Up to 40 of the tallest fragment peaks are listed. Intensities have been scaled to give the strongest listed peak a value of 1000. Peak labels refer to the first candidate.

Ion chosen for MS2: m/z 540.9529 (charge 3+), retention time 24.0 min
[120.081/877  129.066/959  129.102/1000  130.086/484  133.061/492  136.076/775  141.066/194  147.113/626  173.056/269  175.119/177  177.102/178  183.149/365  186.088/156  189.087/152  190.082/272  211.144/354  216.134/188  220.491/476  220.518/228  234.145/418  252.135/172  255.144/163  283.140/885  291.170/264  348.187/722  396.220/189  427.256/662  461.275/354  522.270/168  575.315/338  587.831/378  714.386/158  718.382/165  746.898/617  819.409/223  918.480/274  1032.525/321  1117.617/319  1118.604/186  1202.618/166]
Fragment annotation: y1-H2O = 129.102; b2 = 129.066; imm(F) = 120.081; y4 = 348.187; y1 = 147.113; y16++ = 746.898; y1-NH3 = 130.086; y2 = 234.145; y12++ = 587.831; y5 = 461.275; y6 = 575.315; y3 = 291.170; y2-H2O = 216.134; y15++ = 718.382; b3 = 186.088
Candidate peptides:
#1 GAGGGFGSRSLVNLGGSK (99%)
PTMs: none
Formula: C68H113N23O23
Theoretical neutral mass: 1619.8380 Da
Share of listed intensity explained: 49%
Bonds covered: 9 of 17
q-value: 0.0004
Protein: Keratin, type II cytoskeletal 1 (KRT1, P04264)
Organism: Homo sapiens
Precursor neutral mass: 1619.837 Da
Termini: one end was not made by the enzyme
Residues whose order the peaks leave open: G1-A2, G4-F6, G7-V12

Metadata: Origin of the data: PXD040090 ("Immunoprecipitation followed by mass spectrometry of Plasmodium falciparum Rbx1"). organism=Plasmodium falciparum 3D7. Conditions of this sample: treatment: Myc-Trap immunoprecipitation; extract: anti-Myc immunoprecipitate eluate. The protein sample was treated with trypsin for digestion. Acquired on Q Exactive HF with HCD.